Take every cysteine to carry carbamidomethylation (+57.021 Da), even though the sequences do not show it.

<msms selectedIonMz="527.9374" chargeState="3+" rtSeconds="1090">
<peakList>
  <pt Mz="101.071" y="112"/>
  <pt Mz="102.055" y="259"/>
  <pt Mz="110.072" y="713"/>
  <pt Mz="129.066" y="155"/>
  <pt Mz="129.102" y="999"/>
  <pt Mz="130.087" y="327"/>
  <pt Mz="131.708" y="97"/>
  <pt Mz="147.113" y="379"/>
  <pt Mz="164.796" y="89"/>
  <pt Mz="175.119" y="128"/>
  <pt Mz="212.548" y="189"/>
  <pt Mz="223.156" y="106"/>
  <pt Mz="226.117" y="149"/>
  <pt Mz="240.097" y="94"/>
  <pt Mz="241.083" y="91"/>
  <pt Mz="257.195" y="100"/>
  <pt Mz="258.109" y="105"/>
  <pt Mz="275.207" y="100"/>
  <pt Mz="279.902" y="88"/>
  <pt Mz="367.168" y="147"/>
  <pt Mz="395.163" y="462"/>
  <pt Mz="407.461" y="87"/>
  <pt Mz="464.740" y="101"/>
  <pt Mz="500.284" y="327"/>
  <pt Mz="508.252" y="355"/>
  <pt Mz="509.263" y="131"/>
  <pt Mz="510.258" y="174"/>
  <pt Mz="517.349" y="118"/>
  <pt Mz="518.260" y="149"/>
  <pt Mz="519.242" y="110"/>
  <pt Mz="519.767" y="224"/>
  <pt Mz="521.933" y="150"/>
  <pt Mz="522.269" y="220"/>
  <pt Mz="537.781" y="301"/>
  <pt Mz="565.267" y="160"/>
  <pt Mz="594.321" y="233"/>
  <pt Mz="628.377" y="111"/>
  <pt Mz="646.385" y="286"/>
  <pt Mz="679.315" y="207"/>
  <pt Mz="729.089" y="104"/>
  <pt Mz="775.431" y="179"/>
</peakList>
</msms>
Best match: [Formyl]-TQHIGNQEENKKK (good, 85%); else something else (speculative, 15%)
Modified residues: formylation on the N-terminus
Monoisotopic mass: 1580.7907 Da
Precursor mass error: -0.2 ppm
Bond coverage: 10 of 12
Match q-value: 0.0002
Precursor neutral mass: 1580.790 Da
Fragment annotation:
101.071	immonium Q
102.055	a1
110.072	immonium H
129.102	y1-H2O
130.087	y1-NH3
147.113	y1
240.097	b2-H2O
241.083	b2-NH3
257.195	y2-H2O
258.109	b2
275.207	y2
367.168	a3
395.163	b3
500.284	internal ENKK
508.252	b4
509.263	y8 2+
517.349	y4
521.933	precursor-H2O 3+
522.269	precursor-NH3 3+
537.781	y9 2+
565.267	b5
594.321	y10 2+
628.377	y5-H2O
646.385	y5
679.315	b6
775.431	y6

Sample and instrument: The sample comes from Mus musculus. Conditions of this sample: genotype: wild type; material: spleen; extract: integral membrane fraction (carbonate-extracted); time: adult. The peptides result from digestion with trypsin.